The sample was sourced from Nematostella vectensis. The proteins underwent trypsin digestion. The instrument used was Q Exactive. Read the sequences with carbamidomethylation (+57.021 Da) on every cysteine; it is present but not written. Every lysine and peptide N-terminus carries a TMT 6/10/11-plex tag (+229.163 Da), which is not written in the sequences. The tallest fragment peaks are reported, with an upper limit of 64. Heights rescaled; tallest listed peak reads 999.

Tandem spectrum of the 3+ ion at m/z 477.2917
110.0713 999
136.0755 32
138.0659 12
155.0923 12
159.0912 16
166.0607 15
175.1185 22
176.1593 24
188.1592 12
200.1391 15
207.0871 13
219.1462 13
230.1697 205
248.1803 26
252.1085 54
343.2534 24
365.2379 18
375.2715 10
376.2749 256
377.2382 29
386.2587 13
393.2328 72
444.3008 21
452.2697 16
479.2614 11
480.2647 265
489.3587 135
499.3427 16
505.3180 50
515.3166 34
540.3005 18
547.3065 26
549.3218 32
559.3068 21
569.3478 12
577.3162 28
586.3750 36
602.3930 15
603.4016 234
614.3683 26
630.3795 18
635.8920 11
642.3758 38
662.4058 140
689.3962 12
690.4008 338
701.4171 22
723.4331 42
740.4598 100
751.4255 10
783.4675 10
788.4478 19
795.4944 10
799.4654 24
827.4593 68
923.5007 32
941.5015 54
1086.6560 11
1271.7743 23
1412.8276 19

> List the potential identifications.
YSPLHNIK (confidence 0.99)

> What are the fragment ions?
110.0713  immonium H
690.4008  b4
480.2647  b2
376.2749  y1
603.4016  y3
230.1697  whole tag
662.4058  a4
489.3587  y2
740.4598  y4
393.2328  b1
827.4593  b5
941.5015  b6
252.1085  int. HN
723.4331  y4-NH3
586.3750  y3-NH3
549.3218  a3
136.0755  immonium Y
577.3162  b3
799.4654  a5
559.3068  b3-H2O
365.2379  a1
452.2697  a2

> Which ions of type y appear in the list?
y1, y2, y3 and y4.

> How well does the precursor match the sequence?
The error is +2.6 ppm, given a calculated m/z of 477.2904.

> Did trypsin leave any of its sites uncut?
It has none.